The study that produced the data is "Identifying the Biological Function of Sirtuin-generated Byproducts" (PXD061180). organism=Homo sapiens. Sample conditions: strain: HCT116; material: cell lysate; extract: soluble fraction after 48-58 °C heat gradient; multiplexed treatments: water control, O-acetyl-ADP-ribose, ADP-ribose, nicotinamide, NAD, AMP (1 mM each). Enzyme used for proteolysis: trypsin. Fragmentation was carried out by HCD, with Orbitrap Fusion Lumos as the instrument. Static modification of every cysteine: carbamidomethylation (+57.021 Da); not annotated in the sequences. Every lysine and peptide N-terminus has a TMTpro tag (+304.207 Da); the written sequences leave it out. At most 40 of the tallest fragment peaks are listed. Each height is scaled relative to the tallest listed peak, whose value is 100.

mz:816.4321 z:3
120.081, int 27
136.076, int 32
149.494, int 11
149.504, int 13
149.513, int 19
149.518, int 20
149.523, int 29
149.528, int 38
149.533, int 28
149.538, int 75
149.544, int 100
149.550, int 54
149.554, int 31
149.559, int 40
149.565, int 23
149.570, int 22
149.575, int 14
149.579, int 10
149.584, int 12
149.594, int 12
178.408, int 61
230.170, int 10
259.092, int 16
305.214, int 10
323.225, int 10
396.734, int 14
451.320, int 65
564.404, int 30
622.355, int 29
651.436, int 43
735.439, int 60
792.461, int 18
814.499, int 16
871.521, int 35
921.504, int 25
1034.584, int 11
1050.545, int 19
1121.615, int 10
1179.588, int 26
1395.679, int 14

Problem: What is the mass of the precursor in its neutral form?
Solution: Applying (m/z − 1.00728) × 3 yields 2446.274 Da.

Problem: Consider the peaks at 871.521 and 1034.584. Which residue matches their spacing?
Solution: Spacing 163.063 -> tyrosine (Y), residue mass 163.063.

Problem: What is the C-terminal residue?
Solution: Lysine (K).

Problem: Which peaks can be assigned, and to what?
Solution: Imm-F (120.081) | Imm-Y (136.076) | internal EE (259.092) | tag ion (305.214) | y1 (451.320) | y2 (564.404) | b3 (622.355) | y3 (651.436) | b4 (735.439) | b5 (792.461) | y4 (814.499) | y5 (871.521) | b6 (921.504) | y6 (1034.584) | b7 (1050.545) | y7 (1121.615) | b8 (1179.588) | b10-H2O (1395.679)

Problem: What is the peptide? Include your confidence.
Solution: GM(+15.99)LLGEEEFSYGYSLK (very likely)